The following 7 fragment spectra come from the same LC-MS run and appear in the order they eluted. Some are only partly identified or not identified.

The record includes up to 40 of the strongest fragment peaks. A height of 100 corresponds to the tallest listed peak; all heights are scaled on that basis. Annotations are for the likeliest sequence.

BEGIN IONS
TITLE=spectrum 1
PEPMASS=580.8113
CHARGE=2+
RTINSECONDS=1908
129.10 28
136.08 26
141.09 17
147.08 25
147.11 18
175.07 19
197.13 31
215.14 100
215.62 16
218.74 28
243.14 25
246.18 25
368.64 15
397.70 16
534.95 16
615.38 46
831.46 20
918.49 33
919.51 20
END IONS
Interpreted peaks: {"y1 +K": 147.11, "y2 +V": 246.18, "y6": 615.38, "y8 +SE": 831.46, "y9 +S": 918.49, "b2 +EL": 243.14, "y1-H2O": 129.10, "a2": 215.14, "int. SS-CO": 147.08, "int. SS": 175.07}
Ranking: {"ELSSEGQALVK": 0.95}
Mass error: -0.4 ppm; Bond coverage: 5 of 10; Protein: Uncharacterized protein (KXV57_006215, A0A229W892)

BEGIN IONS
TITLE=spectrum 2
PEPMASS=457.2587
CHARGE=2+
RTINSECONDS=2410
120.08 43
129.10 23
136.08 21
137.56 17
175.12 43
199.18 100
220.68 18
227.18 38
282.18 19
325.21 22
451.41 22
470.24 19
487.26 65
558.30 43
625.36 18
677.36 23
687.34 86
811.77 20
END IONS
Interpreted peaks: {"y1 +R": 175.12, "y4 +PSQ": 487.26, "y5 +A": 558.30, "y6 +E": 687.34, "b2 +LL": 227.18, "y4-NH3": 470.24, "a2": 199.18}
Ranking: {"LLEAPSQR": 0.90}
Mass error: -0.0 ppm; Bond coverage: 4 of 7; Protein: dynamin GTPase (KXV57_002552, A0A229XCF6)

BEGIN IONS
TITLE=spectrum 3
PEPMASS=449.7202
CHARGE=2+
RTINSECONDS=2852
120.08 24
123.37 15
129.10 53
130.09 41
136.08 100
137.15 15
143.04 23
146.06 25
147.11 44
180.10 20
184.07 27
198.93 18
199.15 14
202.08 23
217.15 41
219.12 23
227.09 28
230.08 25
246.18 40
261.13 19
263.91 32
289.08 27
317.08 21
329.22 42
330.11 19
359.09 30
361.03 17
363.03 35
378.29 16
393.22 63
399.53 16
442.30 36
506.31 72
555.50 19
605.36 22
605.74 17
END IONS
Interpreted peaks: {"y1 +K": 147.11, "y2 +V": 246.18, "y3 +M(ox)": 393.22, "y4 +I": 506.31, "b2 +ND": 230.08, "y1-H2O": 129.10, "y1-NH3": 130.09, "y3-CH4SO": 329.22, "y4-CH4SO": 442.30, "a2": 202.08, "immonium Y": 136.08}
Ranking: {"NDYIM(ox)VK": 0.90}
Mass error: -0.8 ppm; Bond coverage: 5 of 6; Protein: Large ribosomal subunit protein uL3 (rpl3, Q8NKF4)

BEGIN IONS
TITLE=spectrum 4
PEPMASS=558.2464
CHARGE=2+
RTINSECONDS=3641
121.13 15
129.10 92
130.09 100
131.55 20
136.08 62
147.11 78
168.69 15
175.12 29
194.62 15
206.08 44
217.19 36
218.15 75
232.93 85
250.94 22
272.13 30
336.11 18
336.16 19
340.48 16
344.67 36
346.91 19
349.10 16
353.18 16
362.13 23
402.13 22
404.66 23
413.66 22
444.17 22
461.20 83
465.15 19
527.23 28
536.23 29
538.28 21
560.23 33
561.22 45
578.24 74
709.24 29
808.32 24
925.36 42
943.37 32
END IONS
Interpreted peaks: no ion series assigned
Ranking: unknown

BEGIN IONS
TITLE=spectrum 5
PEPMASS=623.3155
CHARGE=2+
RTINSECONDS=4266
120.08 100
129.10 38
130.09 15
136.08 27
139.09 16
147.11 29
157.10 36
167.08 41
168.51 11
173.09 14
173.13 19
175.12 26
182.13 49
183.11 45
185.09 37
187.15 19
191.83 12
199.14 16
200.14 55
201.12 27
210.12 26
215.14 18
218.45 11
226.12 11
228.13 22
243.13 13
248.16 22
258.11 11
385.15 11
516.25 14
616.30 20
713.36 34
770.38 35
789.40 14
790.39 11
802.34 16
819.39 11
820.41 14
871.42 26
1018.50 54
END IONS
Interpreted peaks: {"y1 +R": 175.12, "y5": 616.30, "y6 +P": 713.36, "y7 +G": 770.38, "y8 +T": 871.42, "y9 +F": 1018.50, "b2 +QV": 228.13, "b2-H2O": 210.12, "b5-NH3": 516.25, "a2": 200.14, "immonium F": 120.08}
Ranking: {"QVFTGPPENTR": 0.98}
Mass error: +1.2 ppm; Bond coverage: 6 of 10; Protein: Eukaryotic translation initiation factor 3 subunit C (nip1, Q4W9S8)

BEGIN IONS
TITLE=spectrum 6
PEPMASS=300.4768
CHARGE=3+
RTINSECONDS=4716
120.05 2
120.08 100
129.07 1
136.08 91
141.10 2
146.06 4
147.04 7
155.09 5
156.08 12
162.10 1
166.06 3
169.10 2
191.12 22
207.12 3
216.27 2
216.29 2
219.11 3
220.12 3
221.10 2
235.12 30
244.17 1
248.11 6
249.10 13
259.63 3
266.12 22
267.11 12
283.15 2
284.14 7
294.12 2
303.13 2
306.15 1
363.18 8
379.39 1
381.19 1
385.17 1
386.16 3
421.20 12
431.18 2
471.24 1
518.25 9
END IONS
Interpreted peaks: no ion series assigned
Ranking: unknown

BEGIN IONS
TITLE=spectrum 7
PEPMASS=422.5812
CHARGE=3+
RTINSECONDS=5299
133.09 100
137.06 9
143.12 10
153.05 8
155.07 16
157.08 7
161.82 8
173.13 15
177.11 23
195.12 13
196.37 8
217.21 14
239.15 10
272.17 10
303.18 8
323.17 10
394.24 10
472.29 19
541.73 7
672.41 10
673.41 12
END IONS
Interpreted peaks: no ion series assigned
Ranking: unassigned

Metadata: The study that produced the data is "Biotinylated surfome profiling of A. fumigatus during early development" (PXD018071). Sample from Aspergillus fumigatus CEA10. Surface proteins of Aspergillus fumigatus were labelled with Sulfo-NHS-LC-Biotin at several developmental stages (dormant conidia, swollen conidia, germlings, hyphae). Biotinylated samples were compared with non-biotinylated controls, and PBS and SDS extracts were analysed separately. Conditions of this sample: strain: CEA10; extract: SDS buffer extract. The digesting enzyme was trypsin. Acquisition was done on Q Exactive HF.